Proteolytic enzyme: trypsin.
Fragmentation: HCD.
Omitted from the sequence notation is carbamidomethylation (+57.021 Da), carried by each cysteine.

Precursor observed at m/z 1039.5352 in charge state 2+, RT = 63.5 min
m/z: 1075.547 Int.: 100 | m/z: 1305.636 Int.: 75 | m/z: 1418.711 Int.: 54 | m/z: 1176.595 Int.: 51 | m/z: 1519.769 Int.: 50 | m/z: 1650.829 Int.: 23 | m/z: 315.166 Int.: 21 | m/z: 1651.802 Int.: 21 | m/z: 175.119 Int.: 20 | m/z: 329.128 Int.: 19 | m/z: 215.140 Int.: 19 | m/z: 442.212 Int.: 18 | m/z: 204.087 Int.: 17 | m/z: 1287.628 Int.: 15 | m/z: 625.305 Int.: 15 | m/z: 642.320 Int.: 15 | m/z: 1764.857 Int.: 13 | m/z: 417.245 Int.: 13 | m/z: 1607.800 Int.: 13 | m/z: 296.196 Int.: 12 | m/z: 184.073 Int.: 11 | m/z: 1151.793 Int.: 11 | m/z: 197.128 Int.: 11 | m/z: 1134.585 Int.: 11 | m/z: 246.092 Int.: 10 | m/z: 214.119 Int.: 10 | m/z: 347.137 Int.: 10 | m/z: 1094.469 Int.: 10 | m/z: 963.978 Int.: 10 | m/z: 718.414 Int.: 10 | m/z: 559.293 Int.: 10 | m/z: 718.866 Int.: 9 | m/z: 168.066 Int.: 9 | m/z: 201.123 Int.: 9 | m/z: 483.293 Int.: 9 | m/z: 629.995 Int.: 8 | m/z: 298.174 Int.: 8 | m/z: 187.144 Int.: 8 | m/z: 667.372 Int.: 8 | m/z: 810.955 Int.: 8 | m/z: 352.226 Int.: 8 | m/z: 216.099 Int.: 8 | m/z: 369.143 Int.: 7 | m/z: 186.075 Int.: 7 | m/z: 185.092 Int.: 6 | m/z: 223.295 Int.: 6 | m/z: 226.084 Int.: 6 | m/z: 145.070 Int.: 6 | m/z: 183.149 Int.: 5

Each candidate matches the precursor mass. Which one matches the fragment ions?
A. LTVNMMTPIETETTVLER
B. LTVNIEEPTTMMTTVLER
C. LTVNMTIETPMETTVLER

Best fit: C
b and y ions that find a matching peak: 8 for A, 6 for B and 11 for C.

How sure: very high, 99%
Ion assignments: y1+ +R at 175.119 | y3+ +LE at 417.245 | y6+ +TTV at 718.414 | y9+ +PME at 1075.547 | y10+ +T at 1176.595 | y11+ +E at 1305.636 | y12+ +I at 1418.711 | y13+ +T at 1519.769 | y15+ +NM at 1764.857 | b2+ +LT at 215.140 | b5+ +VNM at 559.293 | y11-H2O+ at 1287.628 | b2-H2O+ at 197.128 | b3-H2O+ at 296.196 | a2+ at 187.144 | internal TV at 201.123 | internal VN at 214.119 | internal NM at 246.092 | internal TVN at 315.166 | internal NMT-H2O at 329.128 | internal NMT at 347.137